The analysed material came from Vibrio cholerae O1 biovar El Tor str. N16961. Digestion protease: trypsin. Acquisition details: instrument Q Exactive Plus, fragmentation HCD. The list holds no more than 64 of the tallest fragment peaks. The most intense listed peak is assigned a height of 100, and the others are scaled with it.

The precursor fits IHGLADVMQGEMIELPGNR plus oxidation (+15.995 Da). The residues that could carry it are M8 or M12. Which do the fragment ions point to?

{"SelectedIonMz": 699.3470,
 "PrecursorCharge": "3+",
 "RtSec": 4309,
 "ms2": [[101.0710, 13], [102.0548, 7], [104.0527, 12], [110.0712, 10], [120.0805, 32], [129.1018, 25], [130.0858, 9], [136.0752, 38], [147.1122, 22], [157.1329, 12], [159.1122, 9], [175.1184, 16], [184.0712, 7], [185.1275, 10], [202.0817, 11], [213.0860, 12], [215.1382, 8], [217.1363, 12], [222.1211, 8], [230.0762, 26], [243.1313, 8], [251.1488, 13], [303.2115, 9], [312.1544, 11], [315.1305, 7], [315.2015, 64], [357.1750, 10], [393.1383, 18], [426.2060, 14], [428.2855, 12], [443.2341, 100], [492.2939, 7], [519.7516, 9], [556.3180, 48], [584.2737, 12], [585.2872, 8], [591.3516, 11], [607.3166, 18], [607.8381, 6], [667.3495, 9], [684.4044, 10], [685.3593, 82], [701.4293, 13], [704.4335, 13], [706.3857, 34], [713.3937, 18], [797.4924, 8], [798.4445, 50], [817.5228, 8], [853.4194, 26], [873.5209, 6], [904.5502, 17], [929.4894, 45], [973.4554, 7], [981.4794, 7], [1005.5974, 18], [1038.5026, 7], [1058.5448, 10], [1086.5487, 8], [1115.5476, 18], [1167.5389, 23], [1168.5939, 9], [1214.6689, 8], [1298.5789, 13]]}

M8 bears the modification, and the peptide is IHGLADVM[Oxidation]QGEMIELPGNR. The modification must be on M8, not on M12, to fit b(8)+ at 853.4194, y(8)+ at 929.4894 and b(11)+ at 1167.5389.

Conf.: 0.99
Peaks accounted for:
- 443.2341: y(4)+
- 685.3593: y(6)+
- 798.4445: y(7)+
- 556.3180: y(5)+
- 929.4894: y(8)+
- 706.3857: b(7)+
- 853.4194: b(8)+
- 1167.5389: b(11)+
- 607.3166: b(6)+
- 1115.5476: y(10)+
- 175.1184: y(1)+
- 426.2060: y(4)-NH3+
- 251.1488: b(2)+
- 101.0710: Q immonium
- 1298.5789: b(12)+
- 104.0527: M immonium
- 157.1329: LA-CO internal
- 584.2737: b(11)++
- 357.1750: GLAD internal
- 185.1275: LA internal
- 110.0712: H immonium
- 519.7516: b(10)++
- 667.3495: y(6)-H2O+
- 222.1211: y(4)++
- 243.1313: IE internal
- 215.1382: IE-CO internal
- 315.1305: QGE internal
- 981.4794: b(9)+
- 1038.5026: b(10)+
- 492.2939: b(5)+
- 102.0548: E immonium